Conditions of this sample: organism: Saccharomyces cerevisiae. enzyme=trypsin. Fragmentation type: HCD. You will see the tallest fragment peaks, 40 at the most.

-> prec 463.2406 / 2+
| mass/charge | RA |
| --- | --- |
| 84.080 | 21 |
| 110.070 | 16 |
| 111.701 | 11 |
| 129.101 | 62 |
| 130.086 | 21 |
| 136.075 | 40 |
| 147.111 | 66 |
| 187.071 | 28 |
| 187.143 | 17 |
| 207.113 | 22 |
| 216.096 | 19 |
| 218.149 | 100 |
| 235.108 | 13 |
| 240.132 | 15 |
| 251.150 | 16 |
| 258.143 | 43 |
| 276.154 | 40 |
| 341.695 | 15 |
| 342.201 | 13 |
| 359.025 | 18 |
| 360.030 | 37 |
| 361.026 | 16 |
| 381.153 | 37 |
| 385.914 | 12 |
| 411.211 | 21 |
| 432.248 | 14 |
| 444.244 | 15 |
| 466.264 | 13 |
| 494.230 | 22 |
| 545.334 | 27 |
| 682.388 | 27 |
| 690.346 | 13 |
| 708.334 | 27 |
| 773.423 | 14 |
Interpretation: NEHIVDAK
Posterior probability: 0.99
Modifications: none; Theoretical neutral mass: 924.4665 Da; Precursor mass error: +0.2 ppm; Backbone bonds with an ion: 5 of 7; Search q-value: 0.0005; Precursor neutral mass: 924.467 Da; Residues whose order the peaks leave open: N1-E2, V5-D6
Annotation:
- Imm-K-NH3, 84.080
- Imm-H, 110.070
- y1-H2O, 129.101
- y1-NH3, 130.086
- y1, 147.111
- int(DA), 187.071
- a2, 216.096
- y2, 218.149
- int(HI), 251.150
- y6++, 341.695
- b3, 381.153
- y4, 432.248
- b4, 494.230
- y5, 545.334
- y6, 682.388
- b6, 708.334